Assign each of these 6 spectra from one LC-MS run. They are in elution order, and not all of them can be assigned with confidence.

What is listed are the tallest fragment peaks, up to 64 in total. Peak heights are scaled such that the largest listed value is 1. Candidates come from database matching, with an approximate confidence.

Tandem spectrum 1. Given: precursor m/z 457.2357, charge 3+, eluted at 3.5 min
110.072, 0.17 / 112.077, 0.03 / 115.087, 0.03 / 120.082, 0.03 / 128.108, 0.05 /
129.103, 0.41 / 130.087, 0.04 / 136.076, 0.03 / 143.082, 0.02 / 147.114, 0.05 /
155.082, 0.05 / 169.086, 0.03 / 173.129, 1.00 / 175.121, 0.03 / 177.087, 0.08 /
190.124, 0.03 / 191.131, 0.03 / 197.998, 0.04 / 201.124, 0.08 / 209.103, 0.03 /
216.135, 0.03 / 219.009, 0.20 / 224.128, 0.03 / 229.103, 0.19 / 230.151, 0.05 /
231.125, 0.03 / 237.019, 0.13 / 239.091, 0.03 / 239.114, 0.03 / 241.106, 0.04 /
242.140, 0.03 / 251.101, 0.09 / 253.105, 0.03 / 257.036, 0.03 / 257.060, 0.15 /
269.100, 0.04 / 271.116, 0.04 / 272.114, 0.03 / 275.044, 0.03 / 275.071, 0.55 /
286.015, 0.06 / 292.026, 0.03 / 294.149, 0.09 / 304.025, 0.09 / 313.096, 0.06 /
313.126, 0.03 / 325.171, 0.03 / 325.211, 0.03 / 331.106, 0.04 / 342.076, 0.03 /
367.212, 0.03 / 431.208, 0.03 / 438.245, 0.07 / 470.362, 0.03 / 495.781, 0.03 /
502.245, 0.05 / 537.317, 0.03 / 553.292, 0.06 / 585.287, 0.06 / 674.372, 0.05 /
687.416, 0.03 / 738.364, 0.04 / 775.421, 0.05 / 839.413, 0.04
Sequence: SLDSKTHVAHM(+15.99)K
ID confidence: strong
Formula: C57H96N18O19S | Monoisotopic mass: 1368.6820 Da | Precursor error: +2.4 ppm | Matched intensity: 47%
Peak assignments:
110.072, 0.17 immonium H / 112.077, 0.03 ? / 115.087, 0.03 ? / 120.082, 0.03 ? / 128.108, 0.05 ? /
129.103, 0.41 y1-H2O / 130.087, 0.04 y1-NH3 / 136.076, 0.03 ? / 143.082, 0.02 ? / 147.114, 0.05 y1 /
155.082, 0.05 ? / 169.086, 0.03 ? / 173.129, 1.00 a2 / 175.121, 0.03 ? / 177.087, 0.08 ? /
190.124, 0.03 ? / 191.131, 0.03 ? / 197.998, 0.04 ? / 201.124, 0.08 b2 / 209.103, 0.03 ? /
216.135, 0.03 ? / 219.009, 0.20 ? / 224.128, 0.03 ? / 229.103, 0.19 ? / 230.151, 0.05 y2-CH4SO /
231.125, 0.03 ? / 237.019, 0.13 ? / 239.091, 0.03 ? / 239.114, 0.03 ? / 241.106, 0.04 ? /
242.140, 0.03 ? / 251.101, 0.09 ? / 253.105, 0.03 ? / 257.036, 0.03 ? / 257.060, 0.15 ? /
269.100, 0.04 ? / 271.116, 0.04 ? / 272.114, 0.03 ? / 275.044, 0.03 ? / 275.071, 0.55 ? /
286.015, 0.06 ? / 292.026, 0.03 ? / 294.149, 0.09 y2 / 304.025, 0.09 ? / 313.096, 0.06 ? /
313.126, 0.03 ? / 325.171, 0.03 ? / 325.211, 0.03 ? / 331.106, 0.04 ? / 342.076, 0.03 ? /
367.212, 0.03 y3-CH4SO / 431.208, 0.03 y3 / 438.245, 0.07 y4-CH4SO / 470.362, 0.03 ? / 495.781, 0.03 ? /
502.245, 0.05 y4 / 537.317, 0.03 y5-CH4SO / 553.292, 0.06 y10-CH4SO++ / 585.287, 0.06 y10++ / 674.372, 0.05 y6-CH4SO /
687.416, 0.03 ? / 738.364, 0.04 y6 / 775.421, 0.05 y7-CH4SO / 839.413, 0.04 y7

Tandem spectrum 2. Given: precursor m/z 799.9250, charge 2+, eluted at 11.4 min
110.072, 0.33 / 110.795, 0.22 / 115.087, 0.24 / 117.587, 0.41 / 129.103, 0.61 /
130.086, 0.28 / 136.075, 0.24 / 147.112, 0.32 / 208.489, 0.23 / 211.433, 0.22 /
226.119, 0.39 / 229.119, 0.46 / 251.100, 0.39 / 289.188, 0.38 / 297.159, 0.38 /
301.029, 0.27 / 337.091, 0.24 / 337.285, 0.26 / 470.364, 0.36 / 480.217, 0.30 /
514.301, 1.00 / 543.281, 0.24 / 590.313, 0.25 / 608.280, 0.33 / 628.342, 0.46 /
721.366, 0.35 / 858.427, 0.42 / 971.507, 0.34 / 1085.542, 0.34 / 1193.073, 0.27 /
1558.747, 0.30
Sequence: GVGEHQLHINPQAAK
ID confidence: very strong
Formula: C69H111N23O21 | Monoisotopic mass: 1597.8325 Da | Precursor error: +1.8 ppm | Matched intensity: 56%
Peak assignments:
110.072, 0.33 immonium H / 110.795, 0.22 ? / 115.087, 0.24 ? / 117.587, 0.41 ? / 129.103, 0.61 a2 /
130.086, 0.28 y1-NH3 / 136.075, 0.24 ? / 147.112, 0.32 y1 / 208.489, 0.23 ? / 211.433, 0.22 ? /
226.119, 0.39 internal PQ / 229.119, 0.46 ? / 251.100, 0.39 ? / 289.188, 0.38 y3 / 297.159, 0.38 ? /
301.029, 0.27 ? / 337.091, 0.24 ? / 337.285, 0.26 ? / 470.364, 0.36 ? / 480.217, 0.30 b5 /
514.301, 1.00 y5 / 543.281, 0.24 b10++ / 590.313, 0.25 ? / 608.280, 0.33 b6 / 628.342, 0.46 y6 /
721.366, 0.35 b7 / 858.427, 0.42 b8 / 971.507, 0.34 b9 / 1085.542, 0.34 b10 / 1193.073, 0.27 ? /
1558.747, 0.30 ?

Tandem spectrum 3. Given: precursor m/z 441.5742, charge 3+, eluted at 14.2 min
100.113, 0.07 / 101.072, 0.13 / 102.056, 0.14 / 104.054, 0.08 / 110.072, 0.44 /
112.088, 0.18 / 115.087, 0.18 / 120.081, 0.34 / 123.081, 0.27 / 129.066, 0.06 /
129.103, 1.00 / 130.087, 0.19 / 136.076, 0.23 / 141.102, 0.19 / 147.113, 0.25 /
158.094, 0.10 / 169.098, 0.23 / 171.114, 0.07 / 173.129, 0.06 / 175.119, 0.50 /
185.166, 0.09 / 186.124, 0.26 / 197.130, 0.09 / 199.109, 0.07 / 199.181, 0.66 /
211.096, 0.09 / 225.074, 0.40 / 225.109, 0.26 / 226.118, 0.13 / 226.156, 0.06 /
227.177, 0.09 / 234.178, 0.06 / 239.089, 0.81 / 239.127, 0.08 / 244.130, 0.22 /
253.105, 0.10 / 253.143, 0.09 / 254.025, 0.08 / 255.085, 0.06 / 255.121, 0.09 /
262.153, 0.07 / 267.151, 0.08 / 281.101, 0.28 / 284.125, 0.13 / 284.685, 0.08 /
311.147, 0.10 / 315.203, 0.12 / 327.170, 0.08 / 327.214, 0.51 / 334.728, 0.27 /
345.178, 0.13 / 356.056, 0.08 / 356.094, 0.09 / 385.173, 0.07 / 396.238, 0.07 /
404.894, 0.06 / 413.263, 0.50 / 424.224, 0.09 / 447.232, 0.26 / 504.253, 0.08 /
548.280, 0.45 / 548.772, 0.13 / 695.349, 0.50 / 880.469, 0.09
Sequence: IITDK(+57.02)FTGQSR
ID confidence: moderate
Peak assignments:
100.113, 0.07 ? / 101.072, 0.13 immonium Q / 102.056, 0.14 ? / 104.054, 0.08 ? / 110.072, 0.44 ? /
112.088, 0.18 immonium R-NH3 / 115.087, 0.18 ? / 120.081, 0.34 immonium F / 123.081, 0.27 ? / 129.066, 0.06 ? /
129.103, 1.00 ? / 130.087, 0.19 ? / 136.076, 0.23 ? / 141.102, 0.19 ? / 147.113, 0.25 ? /
158.094, 0.10 y1-NH3 / 169.098, 0.23 ? / 171.114, 0.07 ? / 173.129, 0.06 ? / 175.119, 0.50 y1 /
185.166, 0.09 ? / 186.124, 0.26 ? / 197.130, 0.09 ? / 199.109, 0.07 ? / 199.181, 0.66 a2 /
211.096, 0.09 ? / 225.074, 0.40 ? / 225.109, 0.26 ? / 226.118, 0.13 ? / 226.156, 0.06 ? /
227.177, 0.09 b2 / 234.178, 0.06 ? / 239.089, 0.81 ? / 239.127, 0.08 ? / 244.130, 0.22 ? /
253.105, 0.10 ? / 253.143, 0.09 ? / 254.025, 0.08 ? / 255.085, 0.06 ? / 255.121, 0.09 ? /
262.153, 0.07 y2 / 267.151, 0.08 ? / 281.101, 0.28 ? / 284.125, 0.13 ? / 284.685, 0.08 ? /
311.147, 0.10 ? / 315.203, 0.12 ? / 327.170, 0.08 ? / 327.214, 0.51 ? / 334.728, 0.27 ? /
345.178, 0.13 ? / 356.056, 0.08 ? / 356.094, 0.09 ? / 385.173, 0.07 ? / 396.238, 0.07 ? /
404.894, 0.06 ? / 413.263, 0.50 ? / 424.224, 0.09 ? / 447.232, 0.26 y4 / 504.253, 0.08 ? /
548.280, 0.45 y5 / 548.772, 0.13 y9++ / 695.349, 0.50 y6 / 880.469, 0.09 y7

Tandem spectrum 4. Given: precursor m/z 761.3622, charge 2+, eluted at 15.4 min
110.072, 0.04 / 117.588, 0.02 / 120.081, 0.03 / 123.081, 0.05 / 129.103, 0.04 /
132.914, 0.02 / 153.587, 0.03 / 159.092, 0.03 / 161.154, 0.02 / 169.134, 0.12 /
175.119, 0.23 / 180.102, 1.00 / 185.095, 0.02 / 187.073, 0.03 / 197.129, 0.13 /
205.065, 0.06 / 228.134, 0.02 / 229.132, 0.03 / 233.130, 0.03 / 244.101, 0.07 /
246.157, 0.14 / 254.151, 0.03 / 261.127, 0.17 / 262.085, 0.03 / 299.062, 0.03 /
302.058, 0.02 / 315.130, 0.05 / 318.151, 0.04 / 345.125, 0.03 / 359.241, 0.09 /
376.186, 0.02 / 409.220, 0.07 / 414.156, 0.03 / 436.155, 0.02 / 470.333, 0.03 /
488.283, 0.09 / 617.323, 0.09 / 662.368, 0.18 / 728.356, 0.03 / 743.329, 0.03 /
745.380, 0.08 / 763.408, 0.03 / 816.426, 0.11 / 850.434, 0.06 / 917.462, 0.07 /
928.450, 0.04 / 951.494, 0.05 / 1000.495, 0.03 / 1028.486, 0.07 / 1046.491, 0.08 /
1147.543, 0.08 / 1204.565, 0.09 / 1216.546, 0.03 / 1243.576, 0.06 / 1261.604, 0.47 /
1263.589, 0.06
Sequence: LM(+15.99)GGT(+27.99)TTAQEEIAR
ID confidence: weak
Alternative assignments: LM(+15.99)GGTT(+27.99)TAQEEIAR (very weak)
These differ only in where the modification sits.
Peak assignments (top candidate):
110.072, 0.04 ? / 117.588, 0.02 ? / 120.081, 0.03 ? / 123.081, 0.05 ? / 129.103, 0.04 ? /
132.914, 0.02 ? / 153.587, 0.03 ? / 159.092, 0.03 ? / 161.154, 0.02 ? / 169.134, 0.12 ? /
175.119, 0.23 y1 / 180.102, 1.00 ? / 185.095, 0.02 ? / 187.073, 0.03 internal GT(+27.99) / 197.129, 0.13 b2-CH4SO /
205.065, 0.06 internal M(+15.99)G / 228.134, 0.02 ? / 229.132, 0.03 y2-NH3 / 233.130, 0.03 a2 / 244.101, 0.07 ? /
246.157, 0.14 y2 / 254.151, 0.03 b3-CH4SO / 261.127, 0.17 b2 / 262.085, 0.03 internal M(+15.99)GG / 299.062, 0.03 ? /
302.058, 0.02 ? / 315.130, 0.05 ? / 318.151, 0.04 b3 / 345.125, 0.03 ? / 359.241, 0.09 y3 /
376.186, 0.02 ? / 409.220, 0.07 ? / 414.156, 0.03 ? / 436.155, 0.02 ? / 470.333, 0.03 ? /
488.283, 0.09 y4 / 617.323, 0.09 y5 / 662.368, 0.18 ? / 728.356, 0.03 y6-NH3 / 743.329, 0.03 ? /
745.380, 0.08 y6 / 763.408, 0.03 ? / 816.426, 0.11 y7 / 850.434, 0.06 ? / 917.462, 0.07 y8 /
928.450, 0.04 ? / 951.494, 0.05 ? / 1000.495, 0.03 y9-H2O / 1028.486, 0.07 ? / 1046.491, 0.08 ? /
1147.543, 0.08 y10 / 1204.565, 0.09 y11 / 1216.546, 0.03 ? / 1243.576, 0.06 y12-H2O / 1261.604, 0.47 y12 /
1263.589, 0.06 ?

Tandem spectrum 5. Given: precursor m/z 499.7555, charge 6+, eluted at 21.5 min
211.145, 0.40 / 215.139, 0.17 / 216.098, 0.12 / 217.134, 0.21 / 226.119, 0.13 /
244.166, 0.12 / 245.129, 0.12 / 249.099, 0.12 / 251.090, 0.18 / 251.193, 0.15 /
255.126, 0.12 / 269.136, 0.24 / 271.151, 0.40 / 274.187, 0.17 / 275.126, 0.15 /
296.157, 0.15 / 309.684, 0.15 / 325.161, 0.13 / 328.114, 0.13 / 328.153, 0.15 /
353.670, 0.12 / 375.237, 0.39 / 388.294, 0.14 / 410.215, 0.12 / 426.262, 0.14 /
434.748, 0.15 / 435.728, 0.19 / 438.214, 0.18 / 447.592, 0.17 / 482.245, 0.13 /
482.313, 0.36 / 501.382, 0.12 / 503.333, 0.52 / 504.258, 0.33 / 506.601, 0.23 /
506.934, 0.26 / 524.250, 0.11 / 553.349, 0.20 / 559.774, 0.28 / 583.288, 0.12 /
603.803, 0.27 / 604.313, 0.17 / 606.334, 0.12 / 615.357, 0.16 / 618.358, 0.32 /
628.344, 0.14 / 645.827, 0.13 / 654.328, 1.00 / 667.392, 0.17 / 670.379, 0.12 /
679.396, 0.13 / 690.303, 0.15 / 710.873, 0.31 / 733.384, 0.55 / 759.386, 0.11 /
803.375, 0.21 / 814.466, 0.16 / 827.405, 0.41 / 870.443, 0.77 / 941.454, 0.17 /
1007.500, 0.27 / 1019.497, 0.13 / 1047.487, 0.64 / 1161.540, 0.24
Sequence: TTNPFVRPDDYGIPITAQHHDDKTVR
ID confidence: strong
Formula: C131H201N39O42 | Monoisotopic mass: 2992.4791 Da | Precursor error: +3.4 ppm | Matched intensity: 51%
Peak assignments:
211.145, 0.40 internal IP / 215.139, 0.17 internal IT / 216.098, 0.12 internal TN / 217.134, 0.21 ? / 226.119, 0.13 ? /
244.166, 0.12 ? / 245.129, 0.12 y6+++ / 249.099, 0.12 ? / 251.090, 0.18 ? / 251.193, 0.15 ? /
255.126, 0.12 ? / 269.136, 0.24 ? / 271.151, 0.40 ? / 274.187, 0.17 y2 / 275.126, 0.15 internal HH /
296.157, 0.15 ? / 309.684, 0.15 y5++ / 325.161, 0.13 ? / 328.114, 0.13 internal PDD / 328.153, 0.15 ? /
353.670, 0.12 ? / 375.237, 0.39 y3 / 388.294, 0.14 ? / 410.215, 0.12 ? / 426.262, 0.14 ? /
434.748, 0.15 ? / 435.728, 0.19 y7++ / 438.214, 0.18 internal TAQH / 447.592, 0.17 ? / 482.245, 0.13 ? /
482.313, 0.36 ? / 501.382, 0.12 ? / 503.333, 0.52 y4 / 504.258, 0.33 y8++ / 506.601, 0.23 y13+++ /
506.934, 0.26 y13+++ M+1 / 524.250, 0.11 ? / 553.349, 0.20 ? / 559.774, 0.28 y9-NH3++ / 583.288, 0.12 ? /
603.803, 0.27 y10++ / 604.313, 0.17 ? / 606.334, 0.12 ? / 615.357, 0.16 ? / 618.358, 0.32 y5 /
628.344, 0.14 ? / 645.827, 0.13 ? / 654.328, 1.00 y11++ / 667.392, 0.17 ? / 670.379, 0.12 ? /
679.396, 0.13 ? / 690.303, 0.15 ? / 710.873, 0.31 y12++ / 733.384, 0.55 y6 / 759.386, 0.11 y13++ /
803.375, 0.21 ? / 814.466, 0.16 ? / 827.405, 0.41 ? / 870.443, 0.77 y7 / 941.454, 0.17 ? /
1007.500, 0.27 y8 / 1019.497, 0.13 ? / 1047.487, 0.64 ? / 1161.540, 0.24 ?

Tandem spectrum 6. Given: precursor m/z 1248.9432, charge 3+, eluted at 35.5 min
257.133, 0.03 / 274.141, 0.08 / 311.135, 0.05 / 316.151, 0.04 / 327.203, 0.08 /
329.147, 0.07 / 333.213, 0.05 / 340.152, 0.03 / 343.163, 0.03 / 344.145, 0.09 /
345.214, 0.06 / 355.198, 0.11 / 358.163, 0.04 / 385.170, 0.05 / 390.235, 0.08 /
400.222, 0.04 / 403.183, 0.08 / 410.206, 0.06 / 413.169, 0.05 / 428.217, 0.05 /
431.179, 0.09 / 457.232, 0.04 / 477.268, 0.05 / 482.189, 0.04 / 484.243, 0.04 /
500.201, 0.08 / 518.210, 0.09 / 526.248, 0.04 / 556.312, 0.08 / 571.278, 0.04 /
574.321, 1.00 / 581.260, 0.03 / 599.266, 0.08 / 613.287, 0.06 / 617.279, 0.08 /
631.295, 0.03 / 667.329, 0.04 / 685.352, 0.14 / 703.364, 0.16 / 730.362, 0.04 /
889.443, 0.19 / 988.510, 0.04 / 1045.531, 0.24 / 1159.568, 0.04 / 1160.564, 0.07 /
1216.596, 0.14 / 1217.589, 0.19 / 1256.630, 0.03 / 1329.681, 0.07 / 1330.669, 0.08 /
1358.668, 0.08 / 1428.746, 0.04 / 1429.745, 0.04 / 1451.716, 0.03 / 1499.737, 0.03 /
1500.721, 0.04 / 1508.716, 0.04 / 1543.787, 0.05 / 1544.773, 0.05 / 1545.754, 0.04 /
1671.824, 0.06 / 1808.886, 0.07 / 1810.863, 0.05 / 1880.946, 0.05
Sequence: VSSVEDLNAN(+0.98)GFSTLTTQAHQDVIGNGVWEPSGSVK
ID confidence: very weak
Alternative assignments: VSSVEDLNANGFSTLTTQ(+0.98)AHQDVIGNGVWEPSGSVK (very weak); VSSVEDLNANGFSTLTTQAHQDVIGN(+0.98)GVWEPSGSVK (very weak); VSSVEDLN(+0.98)ANGFSTLTTQAHQDVIGNGVWEPSGSVK (very weak)
These differ only in where the modification sits.
Peak assignments (top candidate):
257.133, 0.03 ? / 274.141, 0.08 b3 / 311.135, 0.05 ? / 316.151, 0.04 internal SVE / 327.203, 0.08 ? /
329.147, 0.07 internal PSGS / 333.213, 0.05 y3 / 340.152, 0.03 internal EDL-H2O / 343.163, 0.03 internal DLN / 344.145, 0.09 internal VED /
345.214, 0.06 ? / 355.198, 0.11 b4-H2O / 358.163, 0.04 internal EDL / 385.170, 0.05 ? / 390.235, 0.08 y4 /
400.222, 0.04 ? / 403.183, 0.08 internal SSVE / 410.206, 0.06 ? / 413.169, 0.05 ? / 428.217, 0.05 internal PSGSV /
431.179, 0.09 internal SVED / 457.232, 0.04 internal VEDL / 477.268, 0.05 y5 / 482.189, 0.04 ? / 484.243, 0.04 b5-H2O /
500.201, 0.08 ? / 518.210, 0.09 ? / 526.248, 0.04 ? / 556.312, 0.08 y6-H2O / 571.278, 0.04 ? /
574.321, 1.00 y6 / 581.260, 0.03 ? / 599.266, 0.08 b6-H2O / 613.287, 0.06 ? / 617.279, 0.08 b6 /
631.295, 0.03 ? / 667.329, 0.04 ? / 685.352, 0.14 y7-H2O / 703.364, 0.16 y7 / 730.362, 0.04 b7 /
889.443, 0.19 y8 / 988.510, 0.04 y9 / 1045.531, 0.24 y10 / 1159.568, 0.04 y11 / 1160.564, 0.07 ? /
1216.596, 0.14 y12 / 1217.589, 0.19 y12 M+1 / 1256.630, 0.03 ? / 1329.681, 0.07 y13 / 1330.669, 0.08 ? /
1358.668, 0.08 ? / 1428.746, 0.04 y14 / 1429.745, 0.04 y14 M+1 / 1451.716, 0.03 ? / 1499.737, 0.03 ? /
1500.721, 0.04 ? / 1508.716, 0.04 ? / 1543.787, 0.05 y15 / 1544.773, 0.05 ? / 1545.754, 0.04 ? /
1671.824, 0.06 y16 / 1808.886, 0.07 y17 / 1810.863, 0.05 ? / 1880.946, 0.05 ?

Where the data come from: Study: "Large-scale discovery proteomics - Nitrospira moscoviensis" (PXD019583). Material from Nitrospira moscoviensis was analysed. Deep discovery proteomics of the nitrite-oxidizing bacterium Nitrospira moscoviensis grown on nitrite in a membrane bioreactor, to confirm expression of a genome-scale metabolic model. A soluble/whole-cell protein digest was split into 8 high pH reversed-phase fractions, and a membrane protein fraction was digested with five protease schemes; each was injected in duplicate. Recorded for this sample: strain: M-1; genome: NZ_CP011801.1; material: cells; medium: NOB mineral salts medium with nitrite; setting: membrane bioreactor, steady state; extract: membrane protein fraction (DDM solubilised). The proteins underwent trypsin digestion. The measurements were made on Q Exactive.